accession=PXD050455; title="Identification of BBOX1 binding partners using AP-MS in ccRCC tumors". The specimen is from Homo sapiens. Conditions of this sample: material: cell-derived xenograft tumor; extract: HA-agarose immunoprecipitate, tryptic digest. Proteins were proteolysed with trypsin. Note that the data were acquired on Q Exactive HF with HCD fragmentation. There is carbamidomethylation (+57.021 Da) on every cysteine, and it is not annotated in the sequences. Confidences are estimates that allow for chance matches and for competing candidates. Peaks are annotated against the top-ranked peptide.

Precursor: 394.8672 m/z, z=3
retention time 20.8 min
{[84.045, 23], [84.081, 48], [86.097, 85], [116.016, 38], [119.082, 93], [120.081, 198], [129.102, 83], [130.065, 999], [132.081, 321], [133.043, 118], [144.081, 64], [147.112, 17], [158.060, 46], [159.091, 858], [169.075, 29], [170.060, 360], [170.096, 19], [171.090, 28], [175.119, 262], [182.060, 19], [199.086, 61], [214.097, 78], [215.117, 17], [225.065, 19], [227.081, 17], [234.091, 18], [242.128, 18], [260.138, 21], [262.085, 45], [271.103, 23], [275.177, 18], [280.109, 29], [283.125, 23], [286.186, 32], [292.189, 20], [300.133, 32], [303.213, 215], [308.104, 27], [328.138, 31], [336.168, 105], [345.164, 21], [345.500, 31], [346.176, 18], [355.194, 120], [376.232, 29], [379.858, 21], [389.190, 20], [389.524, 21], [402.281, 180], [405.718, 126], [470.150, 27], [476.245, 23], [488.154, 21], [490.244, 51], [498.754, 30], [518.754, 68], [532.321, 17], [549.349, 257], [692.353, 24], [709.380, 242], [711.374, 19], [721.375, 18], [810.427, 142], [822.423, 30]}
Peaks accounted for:
| m/z | ion |
|---|---|
| 175.12 | y1 |
| 303.21 | y2 |
| 402.28 | y3 |
| 549.35 | y4 |
| 275.18 | y4²⁺ |
| 709.38 | y5 |
| 355.19 | y5²⁺ |
| 810.43 | y6 |
| 405.72 | y6²⁺ |
| 498.75 | y7²⁺ |
| 286.19 | y2-NH3 |
| 532.32 | y4-NH3 |
| 692.35 | y5-NH3 |
| 490.24 | y7-NH3²⁺ |
| 389.19 | parent-NH3³⁺ |
| 234.09 | internal TC-CO |
| 262.09 | internal TC |
| 280.11 | internal CF-CO |
| 308.10 | internal CF |
| 84.08 | imm. K-NH3 |
| 120.08 | imm. F |
| 133.04 | imm. C(cam) |
| 159.09 | imm. W |
| 389.52 | parent-NH3³⁺ isotope |
Ranking: {"WWTCFVKR": 0.99}
Theoretical neutral mass: 1181.5804 Da
Backbone bonds with an ion: 7 of 7
Source protein: Actin-related protein 2/3 complex subunit 3 (ARPC3, O15145)
Residues: 159-166